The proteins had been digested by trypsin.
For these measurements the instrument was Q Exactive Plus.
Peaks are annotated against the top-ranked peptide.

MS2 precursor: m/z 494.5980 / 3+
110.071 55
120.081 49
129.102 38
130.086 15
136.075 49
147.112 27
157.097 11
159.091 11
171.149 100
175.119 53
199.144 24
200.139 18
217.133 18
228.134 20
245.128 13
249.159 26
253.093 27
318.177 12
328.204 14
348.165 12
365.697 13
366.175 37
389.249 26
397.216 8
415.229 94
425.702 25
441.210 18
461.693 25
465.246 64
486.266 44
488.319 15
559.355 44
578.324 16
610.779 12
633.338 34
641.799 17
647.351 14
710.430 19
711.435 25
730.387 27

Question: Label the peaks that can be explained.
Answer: immonium H at 110.071, immonium F at 120.081, y1-18 at 129.102, y1-17 at 130.086, y1 at 147.112, int. PF-28 at 217.133, int. PF at 245.128, b2 at 253.093, y4 at 318.177, b3-18 at 348.165, y8(2+) at 365.697, b3 at 366.175, y5 at 415.229, b4 at 465.246, y6 at 486.266, b5 at 578.324, y7 at 633.338, b6-18 at 647.351, y8 at 730.387

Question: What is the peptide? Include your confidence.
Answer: HDLVISSPFAPGGGK
Assignment confidence: 0.99
Competing matches: -

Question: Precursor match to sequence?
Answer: A theoretical m/z of 494.5964 puts the error at +3.2 ppm.

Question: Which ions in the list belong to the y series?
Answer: y1, y4, y5, y6, y7 and y8.

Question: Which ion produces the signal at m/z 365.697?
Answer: The ion observed at m/z 365.697 is y8(2+). It represents the last 8 residues (PFAPGGGK), charge 2+.